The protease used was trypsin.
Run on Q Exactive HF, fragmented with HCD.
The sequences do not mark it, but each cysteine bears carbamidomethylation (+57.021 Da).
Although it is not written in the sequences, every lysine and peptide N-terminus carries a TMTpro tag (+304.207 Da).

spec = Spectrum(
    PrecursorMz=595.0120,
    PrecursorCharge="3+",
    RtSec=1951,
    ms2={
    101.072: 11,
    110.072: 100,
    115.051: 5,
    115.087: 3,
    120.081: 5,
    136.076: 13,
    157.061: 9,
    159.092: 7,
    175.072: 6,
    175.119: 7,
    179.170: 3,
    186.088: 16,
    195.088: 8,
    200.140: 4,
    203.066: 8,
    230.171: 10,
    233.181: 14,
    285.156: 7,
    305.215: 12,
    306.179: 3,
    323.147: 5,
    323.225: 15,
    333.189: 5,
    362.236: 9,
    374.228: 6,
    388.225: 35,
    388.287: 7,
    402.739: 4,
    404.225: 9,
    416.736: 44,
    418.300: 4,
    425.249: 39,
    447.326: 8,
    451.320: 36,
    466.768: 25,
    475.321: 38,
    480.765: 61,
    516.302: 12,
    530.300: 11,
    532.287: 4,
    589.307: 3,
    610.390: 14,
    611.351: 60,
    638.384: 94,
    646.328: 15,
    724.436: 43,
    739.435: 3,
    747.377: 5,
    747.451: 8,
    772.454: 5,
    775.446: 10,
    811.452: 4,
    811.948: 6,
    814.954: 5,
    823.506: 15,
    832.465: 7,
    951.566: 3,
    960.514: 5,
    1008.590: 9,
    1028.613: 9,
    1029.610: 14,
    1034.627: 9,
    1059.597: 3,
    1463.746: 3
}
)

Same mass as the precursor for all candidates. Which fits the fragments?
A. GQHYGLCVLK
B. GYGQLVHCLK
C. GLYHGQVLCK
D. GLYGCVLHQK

It is C, GLYHGQVLCK. b and y ions matched in the spectrum: 5 for A, 5 for B, 17 for C and 4 for D.

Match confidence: almost certain
Fragment matches: 110.072 is immonium H, 638.384 is b3, 480.765 is b6++, 611.351 is y2, 416.736 is b5++, 724.436 is y3, 475.321 is b2, 451.320 is y1, 388.225 is b4++, 186.088 is internal GQ, 823.506 is y4, 610.390 is a3, 136.076 is immonium Y, 305.215 is whole tag, 101.072 is immonium Q, 530.300 is b7++, 775.446 is b4, 1008.590 is y6, 362.236 is b1, 195.088 is internal HG, 747.451 is a4, 447.326 is a2, 832.465 is b5, 285.156 is internal GQV, 323.147 is internal HGQ, 306.179 is y2++, 1059.597 is b7, 951.566 is y5